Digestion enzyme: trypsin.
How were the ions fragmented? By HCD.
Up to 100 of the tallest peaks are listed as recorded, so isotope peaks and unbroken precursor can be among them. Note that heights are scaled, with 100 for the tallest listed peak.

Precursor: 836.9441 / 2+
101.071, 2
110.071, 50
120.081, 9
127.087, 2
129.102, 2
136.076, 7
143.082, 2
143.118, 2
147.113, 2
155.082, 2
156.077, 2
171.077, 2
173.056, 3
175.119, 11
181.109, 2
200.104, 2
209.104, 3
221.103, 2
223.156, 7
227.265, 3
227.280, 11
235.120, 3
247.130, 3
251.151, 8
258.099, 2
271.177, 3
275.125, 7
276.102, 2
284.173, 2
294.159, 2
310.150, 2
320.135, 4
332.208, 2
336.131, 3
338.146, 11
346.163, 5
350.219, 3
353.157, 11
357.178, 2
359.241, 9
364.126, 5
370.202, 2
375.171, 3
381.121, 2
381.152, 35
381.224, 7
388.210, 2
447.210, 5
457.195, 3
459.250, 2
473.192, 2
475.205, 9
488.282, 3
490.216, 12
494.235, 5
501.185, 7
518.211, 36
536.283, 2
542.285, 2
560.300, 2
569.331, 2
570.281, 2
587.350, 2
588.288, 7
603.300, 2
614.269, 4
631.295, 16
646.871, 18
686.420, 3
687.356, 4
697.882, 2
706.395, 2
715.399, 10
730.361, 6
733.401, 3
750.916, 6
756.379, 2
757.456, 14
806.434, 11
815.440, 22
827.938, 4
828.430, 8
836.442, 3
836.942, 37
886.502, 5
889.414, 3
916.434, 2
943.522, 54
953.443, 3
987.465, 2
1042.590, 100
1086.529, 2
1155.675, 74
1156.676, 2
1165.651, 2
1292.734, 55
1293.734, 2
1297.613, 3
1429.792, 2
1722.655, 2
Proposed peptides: {"[Carbamyl]-EAHHIVGEAVVEAIR": "strong, 90%"}
Elemental formula: C72H117N23O23 | Matched intensity: 76% | Backbone bonds with an ion: 13 of 14
Fragment ions: 110.071 -> H immonium, 173.056 -> b1, 175.119 -> y1, 181.109 -> internal AH-CO, 209.104 -> internal AH, 223.156 -> internal HI-CO, 247.130 -> internal HH-CO, 251.151 -> internal HI, 271.177 -> y2-NH3, 275.125 -> internal HH, 346.163 -> internal AHH, 350.219 -> internal HIV, 353.157 -> a3, 357.178 -> internal VGEA, 359.241 -> y3, 381.152 -> b3, 388.210 -> internal HHI, 459.250 -> internal AHHI, 488.282 -> y4, 490.216 -> a4, 494.235 -> b9^2+, 518.211 -> b4, 587.350 -> y5, 603.300 -> a5, 631.295 -> b5, 646.871 -> y12^2+, 686.420 -> y6, 706.395 -> y13-H2O^2+, 715.399 -> y13^2+, 730.361 -> b6, 750.916 -> y14^2+, 757.456 -> y7, 827.938 -> parent-H2O^2+, 828.430 -> parent-NH3^2+, 836.942 -> parent^2+, 886.502 -> y8, 916.434 -> b8, 943.522 -> y9, 987.465 -> b9, 1042.590 -> y10, 1086.529 -> b10, 1155.675 -> y11, 1156.676 -> y11 13C, 1292.734 -> y12, 1293.734 -> y12 13C, 1429.792 -> y13